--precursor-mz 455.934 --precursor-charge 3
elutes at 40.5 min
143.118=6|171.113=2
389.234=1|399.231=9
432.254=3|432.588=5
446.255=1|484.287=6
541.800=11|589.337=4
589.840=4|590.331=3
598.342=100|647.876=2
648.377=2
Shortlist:
1. AVLDKLHNLNTK (prob. 99%)
Elemental formula: C60H104N18O18 | Monoisotopic mass: 1364.7776 Da | Backbone bonds with an ion: 6 of 11 | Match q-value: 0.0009
Fragment ions: 484.29 (y8²⁺); 541.80 (y9²⁺); 598.34 (y10²⁺); 399.23 (y10³⁺); 647.88 (y11²⁺); 432.25 (y11³⁺); 171.11 (b2); 389.23 (b7²⁺); 446.26 (b8²⁺); 143.12 (a2); 432.59 (y11³⁺ iso1); 648.38 (y11²⁺ iso1)

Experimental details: Sample source (organism): Mus musculus. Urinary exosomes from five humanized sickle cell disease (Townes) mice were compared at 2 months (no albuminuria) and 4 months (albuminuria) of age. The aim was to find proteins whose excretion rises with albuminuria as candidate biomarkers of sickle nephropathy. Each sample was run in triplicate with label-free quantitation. Recorded for this sample: genotype: humanized sickle cell disease (Townes); material: urinary exosomes. The digest was prepared with trypsin. Data were collected with CID fragmentation on LTQ Orbitrap.